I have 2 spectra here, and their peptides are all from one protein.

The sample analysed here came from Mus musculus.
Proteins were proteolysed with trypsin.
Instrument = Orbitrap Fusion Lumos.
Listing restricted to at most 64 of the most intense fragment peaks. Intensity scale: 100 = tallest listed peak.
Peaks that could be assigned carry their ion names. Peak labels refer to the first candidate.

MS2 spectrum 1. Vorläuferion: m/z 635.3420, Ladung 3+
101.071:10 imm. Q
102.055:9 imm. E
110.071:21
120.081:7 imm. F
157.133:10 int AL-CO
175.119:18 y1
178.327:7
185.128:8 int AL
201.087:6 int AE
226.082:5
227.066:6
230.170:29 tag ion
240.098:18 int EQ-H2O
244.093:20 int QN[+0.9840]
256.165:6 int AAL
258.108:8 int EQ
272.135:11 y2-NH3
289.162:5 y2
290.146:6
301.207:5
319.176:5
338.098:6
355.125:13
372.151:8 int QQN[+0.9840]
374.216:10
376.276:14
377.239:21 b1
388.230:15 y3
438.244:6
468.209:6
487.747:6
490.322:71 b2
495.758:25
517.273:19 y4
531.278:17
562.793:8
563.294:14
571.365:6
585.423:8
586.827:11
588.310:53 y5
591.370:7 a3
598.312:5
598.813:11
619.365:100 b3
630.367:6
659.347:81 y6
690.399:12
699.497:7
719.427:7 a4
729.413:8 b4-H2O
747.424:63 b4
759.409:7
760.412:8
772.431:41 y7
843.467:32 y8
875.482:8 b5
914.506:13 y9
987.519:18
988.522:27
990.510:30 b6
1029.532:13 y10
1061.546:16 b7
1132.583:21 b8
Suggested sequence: [+229.1629]-FLEQQN[+0.9840]AALAAEVNR
Reliability: 99%

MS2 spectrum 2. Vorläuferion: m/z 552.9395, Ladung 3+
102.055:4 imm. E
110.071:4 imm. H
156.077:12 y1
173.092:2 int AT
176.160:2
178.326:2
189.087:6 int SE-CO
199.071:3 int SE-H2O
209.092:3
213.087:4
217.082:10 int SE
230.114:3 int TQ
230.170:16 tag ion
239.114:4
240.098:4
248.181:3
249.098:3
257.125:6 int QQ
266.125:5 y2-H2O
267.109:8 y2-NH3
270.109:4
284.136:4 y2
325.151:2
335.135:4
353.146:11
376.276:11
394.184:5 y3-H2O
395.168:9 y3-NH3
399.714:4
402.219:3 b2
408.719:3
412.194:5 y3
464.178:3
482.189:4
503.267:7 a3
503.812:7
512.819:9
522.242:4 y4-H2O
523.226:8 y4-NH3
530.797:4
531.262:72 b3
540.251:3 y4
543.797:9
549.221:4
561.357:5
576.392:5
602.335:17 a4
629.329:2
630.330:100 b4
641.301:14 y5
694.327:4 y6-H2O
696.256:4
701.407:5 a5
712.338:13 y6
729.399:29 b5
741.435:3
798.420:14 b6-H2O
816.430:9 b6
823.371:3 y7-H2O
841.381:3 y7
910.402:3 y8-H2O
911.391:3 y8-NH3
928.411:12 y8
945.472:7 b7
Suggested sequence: [+229.1629]-DGEVVSEATQQQH
Reliability: 99%

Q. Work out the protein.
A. Desmin (Des, P31001).

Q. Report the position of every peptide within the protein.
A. FLEQQNAALAAEVNR (127-141), DGEVVSEATQQQH (454-466).

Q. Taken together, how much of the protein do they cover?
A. They cover 28 of 469 residues (6%).